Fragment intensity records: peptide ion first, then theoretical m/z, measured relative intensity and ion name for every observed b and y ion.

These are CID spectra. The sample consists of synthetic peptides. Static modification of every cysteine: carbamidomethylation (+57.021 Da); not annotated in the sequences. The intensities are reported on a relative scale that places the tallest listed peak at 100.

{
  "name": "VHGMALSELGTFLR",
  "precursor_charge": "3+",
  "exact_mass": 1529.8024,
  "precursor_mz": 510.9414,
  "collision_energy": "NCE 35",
  "masses": [175.119, 237.135, 268.663, 288.203, 294.156, 297.174, 305.163, 348.679, 353.716, 413.200, 418.237, 425.197, 435.271, 461.753, 469.742, 496.234, 498.253, 518.295, 536.319, 548.776, 553.814, 593.341, 609.318, 622.311, 647.845, 678.853, 696.350, 706.425, 825.392, 835.467, 922.499, 938.476, 995.498, 1243.614],
  "heights": [1, 2, 1, 8, 1, 1, 1, 3, 3, 23, 1, 1, 8, 3, 100, 1, 13, 1, 10, 9, 1, 49, 9, 5, 1, 4, 5, 6, 30, 1, 1, 1, 1, 1],
  "ann": ["y1", "b2", "y4^2+", "y2", "b3", "y5^2+", "b6^2+", "b7^2+", "y6^2+", "b8^2+", "y7^2+", "b4", "y3", "y8^2+", "b9^2+", "b5", "b10^2+", "y9^2+", "y4", "b11^2+", "y10^2+", "y5", "b6", "b12^2+", "y12^2+", "b13^2+", "b7", "y6", "b8", "y7", "y8", "b9", "b10", "b12"]
}

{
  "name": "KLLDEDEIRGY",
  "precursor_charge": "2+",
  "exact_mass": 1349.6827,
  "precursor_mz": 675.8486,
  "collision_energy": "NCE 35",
  "masses": [239.103, 242.186, 300.174, 319.169, 355.270, 395.204, 422.208, 441.204, 470.297, 478.750, 498.717, 508.288, 555.259, 556.801, 585.312, 599.340, 611.801, 637.330, 714.367, 752.357, 843.409, 881.400, 956.494, 996.427, 1109.511, 1112.595, 1169.616, 1222.595],
  "heights": [2, 6, 1, 1, 11, 15, 1, 1, 39, 1, 1, 56, 1, 32, 13, 9, 2, 52, 27, 35, 23, 85, 8, 70, 100, 1, 1, 54],
  "ann": ["y2", "b2", "b5^2+", "y5^2+", "b3", "y3", "b7^2+", "y7^2+", "b4", "b8^2+", "y8^2+", "y4", "y9^2+", "b9^2+", "b10^2+", "b5", "y10^2+", "y5", "b6", "y6", "b7", "y7", "b8", "y8", "y9", "b9", "b10", "y10"]
}

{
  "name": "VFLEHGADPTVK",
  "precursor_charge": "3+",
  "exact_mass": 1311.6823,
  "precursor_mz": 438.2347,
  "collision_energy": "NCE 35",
  "masses": [147.113, 174.118, 222.644, 246.181, 247.144, 280.158, 313.668, 342.179, 344.187, 347.229, 360.228, 377.698, 412.717, 444.282, 477.238, 483.738, 489.271, 533.780, 534.261, 559.309, 583.796, 607.314, 626.330, 630.346, 683.351, 687.367, 754.388, 824.426, 869.415, 953.469, 1067.516],
  "heights": [1, 1, 1, 1, 9, 1, 1, 1, 1, 1, 1, 1, 4, 7, 3, 1, 1, 100, 100, 1, 1, 38, 1, 1, 1, 2, 1, 1, 1, 1, 1],
  "ann": ["y1", "y3^2+", "y4^2+", "y2", "b2", "y5^2+", "b5^2+", "b6^2+", "y7^2+", "y3", "b3", "b7^2+", "y8^2+", "y4", "y9^2+", "b9^2+", "b4", "y10^2+", "b10^2+", "y5", "b11^2+", "y11^2+", "b5", "y6", "b6", "y7", "b7", "y8", "b8", "y9", "b10"]
}

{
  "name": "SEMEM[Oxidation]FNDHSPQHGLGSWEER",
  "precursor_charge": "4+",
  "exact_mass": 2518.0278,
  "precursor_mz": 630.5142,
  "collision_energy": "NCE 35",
  "masses": [217.082, 217.106, 304.162, 310.145, 348.122, 353.661, 382.172, 400.191, 432.542, 433.204, 461.553, 477.165, 507.239, 529.538, 545.582, 548.545, 569.202, 586.240, 599.784, 605.247, 619.283, 624.200, 634.258, 648.310, 661.245, 681.631, 691.826, 696.284, 706.315, 724.645, 725.274, 739.298, 760.355, 763.337, 768.325, 771.269, 793.804, 811.339, 822.314, 874.890, 876.421, 878.856, 885.312, 933.442, 948.425, 950.883, 1021.942, 1043.923, 1070.501, 1108.444, 1137.398, 1151.984, 1172.965, 1295.613],
  "heights": [5, 5, 1, 1, 1, 1, 1, 1, 1, 1, 1, 1, 1, 1, 1, 1, 1, 2, 1, 1, 3, 1, 1, 1, 1, 6, 1, 1, 1, 8, 13, 1, 1, 3, 100, 1, 1, 1, 1, 1, 1, 1, 1, 1, 1, 1, 1, 1, 1, 1, 1, 1, 1, 1],
  "ann": ["b2", "y3^2+", "y2", "y4^2+", "b3", "y5^2+", "y6^2+", "y10^3+", "y11^3+", "y3", "y12^3+", "b4", "y13^3+", "b13^3+", "y14^3+", "b14^3+", "b9^2+", "b15^3+", "y10^2+", "b16^3+", "y4", "b5", "b17^3+", "y11^2+", "b11^2+", "y17^3+", "y12^2+", "b18^3+", "y5", "y18^3+", "b12^2+", "b19^3+", "y13^2+", "y6", "y19^3+", "b6", "b13^2+", "y20^3+", "b14^2+", "y15^2+", "y7", "b15^2+", "b7", "y8", "y16^2+", "b17^2+", "y17^2+", "b18^2+", "y9", "b19^2+", "b9", "y19^2+", "b20^2+", "y11"]
}

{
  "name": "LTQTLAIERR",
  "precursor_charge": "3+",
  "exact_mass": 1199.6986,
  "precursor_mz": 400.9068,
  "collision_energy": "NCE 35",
  "masses": [166.114, 175.119, 215.139, 230.635, 287.177, 322.696, 331.220, 379.238, 429.761, 444.245, 460.263, 493.791, 513.801, 544.315, 557.329, 573.347, 628.366, 644.384, 757.468],
  "heights": [2, 1, 12, 1, 1, 1, 2, 2, 15, 1, 1, 100, 1, 33, 1, 2, 1, 1, 1],
  "ann": ["y2^2+", "y1", "b2", "y3^2+", "y4^2+", "y5^2+", "y2", "y6^2+", "y7^2+", "b4", "y3", "y8^2+", "b9^2+", "y9^2+", "b5", "y4", "b6", "y5", "y6"]
}

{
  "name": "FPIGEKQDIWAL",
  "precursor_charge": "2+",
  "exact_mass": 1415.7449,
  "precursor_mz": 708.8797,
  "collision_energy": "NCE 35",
  "masses": [203.139, 245.128, 358.213, 389.218, 400.719, 415.234, 437.245, 458.232, 501.766, 514.774, 544.277, 586.819, 607.814, 617.329, 635.346, 643.332, 672.372, 745.388, 800.430, 873.483, 915.457, 1002.525, 1028.541, 1059.547, 1172.631, 1214.620, 1269.684, 1285.658],
  "heights": [1, 4, 8, 7, 1, 3, 1, 2, 1, 1, 11, 15, 30, 4, 15, 100, 6, 1, 3, 2, 6, 2, 37, 11, 7, 11, 1, 2],
  "ann": ["y2", "b2", "b3", "y3", "b7^2+", "b4", "y7^2+", "b8^2+", "y8^2+", "b9^2+", "b5", "y10^2+", "b10^2+", "y5", "y11^2+", "b11^2+", "b6", "y6", "b7", "y7", "b8", "y8", "b9", "y9", "y10", "b10", "y11", "b11"]
}

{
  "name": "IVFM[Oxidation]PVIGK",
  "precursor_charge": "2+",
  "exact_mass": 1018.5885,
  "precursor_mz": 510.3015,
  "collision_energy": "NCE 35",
  "masses": [147.113, 204.134, 213.160, 317.218, 360.228, 404.225, 416.287, 453.760, 513.340, 604.316, 660.375, 703.385, 807.443, 816.469, 873.490, 906.512],
  "heights": [1, 6, 23, 6, 5, 74, 1, 6, 3, 1, 10, 3, 100, 9, 1, 4],
  "ann": ["y1", "y2", "b2", "y3", "b3", "y7^2+", "y4", "y8^2+", "y5", "b5", "y6", "b6", "y7", "b7", "b8", "y8"]
}

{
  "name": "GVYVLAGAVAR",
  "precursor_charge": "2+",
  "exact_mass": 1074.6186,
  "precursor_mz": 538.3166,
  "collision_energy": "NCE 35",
  "masses": [157.097, 175.119, 237.145, 246.156, 320.160, 329.206, 345.224, 416.262, 419.229, 460.272, 473.283, 509.806, 532.313, 544.320, 603.350, 657.404, 660.372, 731.409, 756.473, 830.477, 901.514, 919.536],
  "heights": [1, 9, 1, 17, 21, 1, 24, 21, 35, 27, 100, 36, 4, 44, 89, 41, 18, 24, 13, 23, 12, 8],
  "ann": ["b2", "y1", "y5^2+", "y2", "b3", "y7^2+", "y3", "y4", "b4", "y9^2+", "y5", "y10^2+", "b5", "y6", "b6", "y7", "b7", "b8", "y8", "b9", "b10", "y9"]
}

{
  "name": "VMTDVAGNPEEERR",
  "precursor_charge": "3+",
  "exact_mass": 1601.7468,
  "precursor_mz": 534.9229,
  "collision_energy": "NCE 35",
  "masses": [166.114, 175.119, 231.116, 295.156, 331.220, 332.164, 408.204, 447.191, 460.263, 465.225, 493.736, 529.255, 546.259, 578.789, 589.305, 617.296, 636.302, 674.318, 752.346, 788.361, 815.401, 885.413, 1014.456, 1156.571, 1272.541],
  "heights": [5, 1, 27, 1, 4, 7, 3, 7, 1, 4, 39, 100, 7, 35, 2, 10, 35, 1, 26, 1, 1, 1, 1, 1, 1],
  "ann": ["y2^2+", "y1", "b2", "y4^2+", "y2", "b3", "y6^2+", "b4", "y3", "y7^2+", "y8^2+", "y9^2+", "b5", "y10^2+", "y4", "b6", "y11^2+", "b7", "y13^2+", "b8", "y6", "b9", "b10", "y10", "b12"]
}

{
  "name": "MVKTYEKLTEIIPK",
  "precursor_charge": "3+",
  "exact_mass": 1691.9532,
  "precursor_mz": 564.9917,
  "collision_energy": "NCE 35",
  "masses": [180.109, 231.116, 244.166, 300.192, 312.165, 357.250, 359.211, 407.258, 440.733, 460.259, 470.334, 471.305, 497.276, 547.799, 599.376, 612.321, 617.358, 623.322, 667.882, 668.863, 700.424, 725.405, 731.929, 752.365, 781.464, 813.508, 880.460, 941.603, 993.544, 1070.646, 1094.591, 1223.634, 1233.709, 1334.757, 1336.718, 1449.802],
  "heights": [1, 9, 47, 12, 2, 7, 3, 6, 5, 10, 12, 15, 23, 27, 14, 7, 13, 8, 69, 43, 36, 28, 100, 20, 34, 17, 8, 4, 4, 1, 1, 1, 1, 1, 1, 1],
  "ann": ["b3^2+", "b2", "y2", "y5^2+", "b5^2+", "y3", "b3", "y7^2+", "b7^2+", "b4", "y4", "y8^2+", "b8^2+", "b9^2+", "y5", "b10^2+", "y10^2+", "b5", "y11^2+", "b11^2+", "y6", "b12^2+", "y12^2+", "b6", "y13^2+", "y7", "b7", "y8", "b8", "y9", "b9", "b10", "y10", "y11", "b11", "b12"]
}

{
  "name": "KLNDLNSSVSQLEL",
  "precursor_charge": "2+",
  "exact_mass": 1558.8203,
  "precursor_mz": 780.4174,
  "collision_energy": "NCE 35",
  "masses": [242.186, 261.145, 356.229, 374.229, 393.211, 471.256, 502.287, 529.777, 584.340, 589.319, 593.807, 650.349, 688.388, 698.383, 714.870, 775.420, 785.415, 862.452, 872.447, 971.516, 976.495, 1058.548, 1089.579, 1186.606, 1204.606, 1299.690, 1318.649, 1428.733],
  "heights": [1, 3, 3, 9, 1, 3, 4, 1, 17, 24, 6, 30, 11, 21, 100, 1, 2, 9, 8, 61, 10, 11, 2, 23, 1, 29, 2, 1],
  "ann": ["b2", "y2", "b3", "y3", "b7^2+", "b4", "y4", "b10^2+", "b5", "y5", "b11^2+", "b12^2+", "y6", "b6", "b13^2+", "y7", "b7", "y8", "b8", "b9", "y9", "b10", "y10", "b11", "y11", "b12", "y12", "b13"]
}

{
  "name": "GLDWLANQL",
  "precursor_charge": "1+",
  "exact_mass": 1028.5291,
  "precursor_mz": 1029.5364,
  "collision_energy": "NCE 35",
  "masses": [374.203, 445.241, 472.219, 558.325, 585.303, 656.340, 744.404, 770.383, 859.431, 898.442, 972.515],
  "heights": [4, 5, 7, 15, 27, 44, 14, 29, 7, 100, 1],
  "ann": ["y3", "y4", "b4", "y5", "b5", "b6", "y6", "b7", "y7", "b8", "y8"]
}

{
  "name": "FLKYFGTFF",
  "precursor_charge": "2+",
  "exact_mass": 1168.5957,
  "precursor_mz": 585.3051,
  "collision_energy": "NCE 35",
  "masses": [166.086, 261.160, 313.155, 350.197, 389.255, 414.202, 429.231, 455.229, 471.224, 502.766, 511.771, 552.318, 618.292, 699.386, 756.408, 781.356, 857.456, 909.451, 1004.524, 1022.535],
  "heights": [3, 25, 30, 1, 10, 1, 1, 1, 14, 21, 1, 11, 9, 28, 6, 17, 43, 100, 45, 4],
  "ann": ["y1", "b2", "y2", "b5^2+", "b3", "y3", "b7^2+", "y7^2+", "y4", "b8^2+", "y8^2+", "b4", "y5", "b5", "b6", "y6", "b7", "y7", "b8", "y8"]
}

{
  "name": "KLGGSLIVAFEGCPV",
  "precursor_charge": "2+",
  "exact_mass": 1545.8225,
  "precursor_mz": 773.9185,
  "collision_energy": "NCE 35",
  "masses": [215.139, 242.186, 299.208, 335.218, 356.229, 375.170, 420.271, 432.191, 443.261, 556.345, 558.327, 561.234, 666.853, 669.429, 708.302, 715.379, 768.498, 779.339, 839.535, 878.408, 986.603, 991.492, 1104.576, 1115.646, 1172.667, 1191.608, 1248.629, 1305.651, 1332.698, 1418.735, 1429.751],
  "heights": [1, 1, 1, 1, 1, 4, 1, 3, 2, 9, 2, 11, 7, 36, 23, 14, 1, 6, 31, 28, 31, 6, 2, 18, 8, 1, 1, 3, 100, 1, 1],
  "ann": ["y2", "b2", "b3", "b7^2+", "b4", "y3", "b9^2+", "y4", "b5", "b6", "b11^2+", "y5", "b13^2+", "b7", "y6", "b14^2+", "b8", "y7", "b9", "y8", "b10", "y9", "y10", "b11", "b12", "y11", "y12", "y13", "b13", "y14", "b14"]
}